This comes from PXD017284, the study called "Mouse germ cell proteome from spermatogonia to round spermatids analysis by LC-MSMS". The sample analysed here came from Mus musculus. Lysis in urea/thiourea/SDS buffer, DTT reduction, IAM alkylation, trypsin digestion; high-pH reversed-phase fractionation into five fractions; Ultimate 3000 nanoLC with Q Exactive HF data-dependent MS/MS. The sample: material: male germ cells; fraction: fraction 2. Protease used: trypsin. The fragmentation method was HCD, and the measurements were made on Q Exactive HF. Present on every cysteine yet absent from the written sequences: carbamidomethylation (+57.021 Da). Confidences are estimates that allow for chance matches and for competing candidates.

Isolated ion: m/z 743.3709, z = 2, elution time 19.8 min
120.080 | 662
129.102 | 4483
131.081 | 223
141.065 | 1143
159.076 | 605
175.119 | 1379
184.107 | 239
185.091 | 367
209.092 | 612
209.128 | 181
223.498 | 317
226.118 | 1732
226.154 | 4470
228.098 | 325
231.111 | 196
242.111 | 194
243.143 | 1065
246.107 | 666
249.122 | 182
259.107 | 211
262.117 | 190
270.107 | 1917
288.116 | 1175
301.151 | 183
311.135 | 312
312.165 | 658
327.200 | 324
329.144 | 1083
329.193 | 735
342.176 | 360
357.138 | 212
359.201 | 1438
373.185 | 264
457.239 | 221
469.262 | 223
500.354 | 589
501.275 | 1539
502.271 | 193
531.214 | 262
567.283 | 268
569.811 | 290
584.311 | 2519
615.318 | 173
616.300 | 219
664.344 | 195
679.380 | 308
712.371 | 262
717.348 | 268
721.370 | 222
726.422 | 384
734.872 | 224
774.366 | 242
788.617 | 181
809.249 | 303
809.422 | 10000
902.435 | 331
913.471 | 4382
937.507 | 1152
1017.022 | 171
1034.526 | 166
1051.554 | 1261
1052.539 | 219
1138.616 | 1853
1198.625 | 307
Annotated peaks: y1 +R = 175.119, y3 +PS = 359.201, y5 +PQ = 584.311, y6 +Q = 712.371, y7 +P = 809.422, y8 +K = 937.507, y8^2 = 469.262, y9 +N = 1051.554, y10 +F = 1198.625, y11^2 +E = 664.344, b2 +GT = 159.076, b3 +E = 288.116, b7 = 774.366, b8 +Q = 902.435, y3-NH3 = 342.176, y5-NH3 = 567.283, y9-NH3 = 1034.526, b2-H2O = 141.065, b3-H2O = 270.107, b5-H2O = 531.214, a2 = 131.081, p-NH3^2 = 734.872, internal PS = 185.091, internal PQ = 226.118, internal KP = 226.154, internal NK = 243.143, internal FN = 262.117, imm(F) = 120.080
Likeliest peptide: GTEFNKPQPQPSR - 0.99
Modified residues: none | Calculated mass: 1484.7372 Da | From protein: DNA excision repair protein ERCC-6-like (Ercc6l, Q8BHK9) | Protein positions: 744-756 | Protein's organism: Mus musculus | Precursor neutral mass: 1484.727 Da